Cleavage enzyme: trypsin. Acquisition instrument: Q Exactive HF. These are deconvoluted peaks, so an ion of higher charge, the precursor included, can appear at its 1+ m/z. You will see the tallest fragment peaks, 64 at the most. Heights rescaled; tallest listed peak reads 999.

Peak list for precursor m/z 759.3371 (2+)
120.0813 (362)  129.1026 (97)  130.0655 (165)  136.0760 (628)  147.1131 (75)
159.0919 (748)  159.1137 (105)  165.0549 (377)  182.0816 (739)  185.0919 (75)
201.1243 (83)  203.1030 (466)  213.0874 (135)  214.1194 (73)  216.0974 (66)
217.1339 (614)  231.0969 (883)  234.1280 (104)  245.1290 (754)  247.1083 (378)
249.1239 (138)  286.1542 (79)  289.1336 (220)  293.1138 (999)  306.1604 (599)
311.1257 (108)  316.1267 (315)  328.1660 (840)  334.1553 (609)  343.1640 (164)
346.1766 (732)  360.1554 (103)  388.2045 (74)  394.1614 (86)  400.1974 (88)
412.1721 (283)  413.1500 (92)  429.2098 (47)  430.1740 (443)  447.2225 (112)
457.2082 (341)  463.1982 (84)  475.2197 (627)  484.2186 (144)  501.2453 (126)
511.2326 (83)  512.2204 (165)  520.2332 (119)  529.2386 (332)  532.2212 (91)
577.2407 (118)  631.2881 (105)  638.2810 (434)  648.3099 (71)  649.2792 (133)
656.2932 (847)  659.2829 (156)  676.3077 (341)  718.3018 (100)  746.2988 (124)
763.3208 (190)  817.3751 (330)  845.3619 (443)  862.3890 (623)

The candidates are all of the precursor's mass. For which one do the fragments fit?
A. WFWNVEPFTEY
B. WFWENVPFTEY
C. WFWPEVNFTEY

Best fit: B

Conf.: 0.99
Assignments: imm F = 120.0813 | imm Y = 136.0760 | imm W = 159.0919 | y1 = 182.0816 | int TE-CO = 203.1030 | int TE-H2O = 213.0874 | int NV = 214.1194 | int PF-CO = 217.1339 | int TE = 231.0969 | int PF = 245.1290 | int FT = 249.1239 | y2-H2O = 293.1138 | a2 = 306.1604 | y2 = 311.1257 | int WE = 316.1267 | int PFT-H2O = 328.1660 | b2 = 334.1553 | int ENV = 343.1640 | int PFT = 346.1766 | y3-H2O = 394.1614 | y3 = 412.1721 | int WEN = 430.1740 | int FWE = 463.1982 | int PFTE = 475.2197 | b3 = 520.2332 | int WENV = 529.2386 | int FWEN = 577.2407 | y5-H2O = 638.2810 | b4 = 649.2792 | y5 = 656.2932 | b5-NH3 = 746.2988 | b5 = 763.3208 | b6-NH3 = 845.3619 | b6 = 862.3890